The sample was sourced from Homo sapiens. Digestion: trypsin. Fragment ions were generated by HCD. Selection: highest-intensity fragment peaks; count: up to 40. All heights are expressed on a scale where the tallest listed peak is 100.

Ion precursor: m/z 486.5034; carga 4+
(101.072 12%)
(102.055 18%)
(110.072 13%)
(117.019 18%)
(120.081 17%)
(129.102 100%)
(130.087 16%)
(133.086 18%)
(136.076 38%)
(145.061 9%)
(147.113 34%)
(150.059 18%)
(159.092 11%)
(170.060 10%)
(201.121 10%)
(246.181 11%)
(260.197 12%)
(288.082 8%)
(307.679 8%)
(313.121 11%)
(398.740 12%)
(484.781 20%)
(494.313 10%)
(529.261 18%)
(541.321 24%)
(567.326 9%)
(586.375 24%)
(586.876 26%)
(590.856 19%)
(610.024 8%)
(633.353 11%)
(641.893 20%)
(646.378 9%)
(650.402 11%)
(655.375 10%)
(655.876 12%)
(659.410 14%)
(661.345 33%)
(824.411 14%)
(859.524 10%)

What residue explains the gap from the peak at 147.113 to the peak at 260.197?
gap=113.084; residue=leucine or isoleucine (L/I); residue mass=113.084

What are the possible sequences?
GSTEC[+57.0215]VEVLTAHGASALIK - 0.99

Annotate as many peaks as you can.
102.055 imm. E; 110.072 imm. H; 129.102 y1-H2O; 130.087 y1-NH3; 145.061 b2; 147.113 y1; 260.197 y2; 398.740 y8++; 484.781 y10++; 541.321 y11++; 590.856 y12++; 646.378 y13-H2O++; 655.375 y13++; 655.876 y13++ iso1; 659.410 y7

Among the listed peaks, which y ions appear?
y1, y2, y7, y8, y10, y11, y12 and y13.